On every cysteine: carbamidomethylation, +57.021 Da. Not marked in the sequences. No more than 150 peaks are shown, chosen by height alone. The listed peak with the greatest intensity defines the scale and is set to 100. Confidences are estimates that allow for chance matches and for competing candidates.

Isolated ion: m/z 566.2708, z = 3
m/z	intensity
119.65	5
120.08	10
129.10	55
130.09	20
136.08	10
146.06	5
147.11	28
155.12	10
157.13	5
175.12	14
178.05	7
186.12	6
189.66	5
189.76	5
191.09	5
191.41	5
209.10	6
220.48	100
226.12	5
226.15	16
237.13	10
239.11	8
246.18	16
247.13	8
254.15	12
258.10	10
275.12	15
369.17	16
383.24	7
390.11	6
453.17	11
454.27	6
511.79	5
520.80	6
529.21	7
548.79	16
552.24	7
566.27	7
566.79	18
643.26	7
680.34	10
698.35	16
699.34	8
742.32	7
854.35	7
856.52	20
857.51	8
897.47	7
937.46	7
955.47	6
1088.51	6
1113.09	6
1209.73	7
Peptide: (+26)-INDCNVEKDEAHVK
How sure: strong
Matched intensity: 39% | Backbone bonds with an ion: 10 of 13 | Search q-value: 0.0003 | From protein: Merozoite surface protein 1 (MSP1, Q8I0U8) | Residues: 1525-1538 | Species: Plasmodium falciparum | Neutral mass: 1695.791 Da | Stretches of unproven order: I1-N2, E7-K8, D9-E10
Peak identities:
y1 +K: 147.11
y2 +V: 246.18
y3 +H: 383.24
y4 +A: 454.27
y6 +DE: 698.35
y8 +EK: 955.47
b2 +(+26)-IN: 254.15
b3 +D: 369.17
b4 +C: 529.21
b5 +N: 643.26
b6 +V: 742.32
y1-H2O: 129.10
y1-NH3: 130.09
y6-H2O: 680.34
y8-H2O: 937.46
a2: 226.15
internal NDC: 390.11
internal DEAH: 453.17

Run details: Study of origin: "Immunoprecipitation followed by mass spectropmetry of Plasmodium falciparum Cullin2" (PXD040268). Sample from Plasmodium falciparum 3D7. Conditions of this sample: material: asexual blood-stage parasites (saponin-isolated); genotype: PfCullin-2-cDDHA knock-in (HA-tagged); treatment: bait PfCullin-2-HA; extract: anti-HA immunoprecipitate. Digested with trypsin. Fragment spectra were generated by HCD and measured on Q Exactive HF.